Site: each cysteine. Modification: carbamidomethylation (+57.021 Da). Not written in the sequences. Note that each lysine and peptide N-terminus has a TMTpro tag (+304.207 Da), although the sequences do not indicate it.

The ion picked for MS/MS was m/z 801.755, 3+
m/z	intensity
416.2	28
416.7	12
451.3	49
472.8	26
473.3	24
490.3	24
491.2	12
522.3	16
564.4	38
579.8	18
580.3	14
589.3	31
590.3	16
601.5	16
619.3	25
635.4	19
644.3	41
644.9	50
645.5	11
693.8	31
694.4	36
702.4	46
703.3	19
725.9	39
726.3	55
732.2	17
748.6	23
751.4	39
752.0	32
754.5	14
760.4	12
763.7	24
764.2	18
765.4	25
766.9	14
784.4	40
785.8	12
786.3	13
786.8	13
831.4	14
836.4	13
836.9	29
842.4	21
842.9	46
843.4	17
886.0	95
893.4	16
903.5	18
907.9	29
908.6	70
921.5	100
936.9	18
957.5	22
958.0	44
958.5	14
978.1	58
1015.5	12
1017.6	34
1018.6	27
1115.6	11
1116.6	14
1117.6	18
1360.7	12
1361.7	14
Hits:
1. GHNFAIVDEVDSILVDEAR	confident
Mods: only the fixed ones | Chemical formula: C99[13C]7H168N26[15N]2O35 | Explained intensity: 32% | Cleavages seen: 12 of 18 | Precursor neutral mass: 2402.243 Da
Fragment assignments: 416.2 (b5²⁺); 472.8 (b6²⁺); 490.3 (y4); 522.3 (b7²⁺); 579.8 (b8²⁺); 589.3 (y5); 590.3 (y5+i); 635.4 (b9-H2O²⁺); 644.3 (b9²⁺); 693.8 (b10²⁺); 702.4 (y6); 703.3 (y6+i); 751.4 (b11²⁺); 760.4 (b4); 786.8 (y14²⁺); 831.4 (b5); 842.4 (b13-H2O²⁺); 907.9 (b14²⁺); 957.5 (b15²⁺); 1017.6 (y9); 1018.6 (y9+i); 1115.6 (b18²⁺); 1116.6 (y10); 1360.7 (y12)

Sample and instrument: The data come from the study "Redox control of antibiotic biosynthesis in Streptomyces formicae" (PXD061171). The biological material was derived from Streptomyces formicae. Recorded for this sample: material: whole-cell biomass; medium: SFM agar; time: 5 days growth. Digested with trypsin. These are CID spectra acquired on Orbitrap Eclipse. Fragment tolerance: 0.5 m/z.